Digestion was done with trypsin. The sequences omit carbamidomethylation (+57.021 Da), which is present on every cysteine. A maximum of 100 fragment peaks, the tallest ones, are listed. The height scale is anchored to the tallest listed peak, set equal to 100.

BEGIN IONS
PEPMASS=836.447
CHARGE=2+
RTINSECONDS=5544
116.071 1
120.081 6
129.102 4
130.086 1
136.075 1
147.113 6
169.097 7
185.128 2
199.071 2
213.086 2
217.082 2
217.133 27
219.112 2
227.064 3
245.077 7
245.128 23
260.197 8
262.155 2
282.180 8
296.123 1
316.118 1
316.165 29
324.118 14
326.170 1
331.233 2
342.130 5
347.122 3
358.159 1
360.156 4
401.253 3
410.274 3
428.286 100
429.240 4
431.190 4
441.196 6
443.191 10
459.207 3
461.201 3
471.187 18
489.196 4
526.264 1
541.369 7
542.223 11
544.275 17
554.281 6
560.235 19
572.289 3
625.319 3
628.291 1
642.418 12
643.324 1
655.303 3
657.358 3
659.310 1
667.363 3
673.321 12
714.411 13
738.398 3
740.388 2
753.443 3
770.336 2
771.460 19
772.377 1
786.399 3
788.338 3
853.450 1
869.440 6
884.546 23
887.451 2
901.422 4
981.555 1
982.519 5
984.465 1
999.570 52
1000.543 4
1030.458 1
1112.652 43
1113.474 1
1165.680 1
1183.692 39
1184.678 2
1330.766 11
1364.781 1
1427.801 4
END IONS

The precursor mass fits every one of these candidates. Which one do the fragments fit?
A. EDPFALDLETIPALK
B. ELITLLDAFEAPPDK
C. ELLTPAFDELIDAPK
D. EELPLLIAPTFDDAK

EDPFALDLETIPALK, choice A. b and y ions matched: 21 for A, 1 for B, 2 for C and 1 for D.

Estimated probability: 99%
Matched peaks: {"428.286": "y4", "999.570": "y9", "1112.652": "y10", "1183.692": "y11", "316.165": "int(PFA)", "217.133": "int(PF-CO)", "884.546": "y8", "245.128": "int(PF)", "560.235": "b5", "771.460": "y7", "471.187": "b4-H2O", "544.275": "int(PFALD)", "324.118": "b3-H2O", "714.411": "y13²⁺", "642.418": "y6", "673.321": "b6", "1330.766": "y12", "542.223": "b5-H2O", "282.180": "int(IPA)", "260.197": "y2", "169.097": "int(PA)", "541.369": "y5", "245.077": "b2", "147.113": "y1", "120.081": "immonium F", "342.130": "b3", "360.156": "int(DPF)", "489.196": "b4", "129.102": "y1-H2O", "901.422": "b8", "431.190": "int(DPFA)", "1427.801": "y13", "655.303": "b6-H2O", "461.201": "a4", "227.064": "b2-H2O", "657.358": "int(PFALDL)", "410.274": "y4-H2O", "459.207": "int(DLET)", "753.443": "y7-H2O", "788.338": "b7", "217.082": "a2", "770.336": "b7-H2O", "185.128": "int(AL)", "213.086": "int(DP)", "331.233": "y3", "219.112": "int(FA)", "130.086": "y1-NH3", "981.555": "y9-H2O", "358.159": "int(DLE)", "1165.680": "y11-H2O"}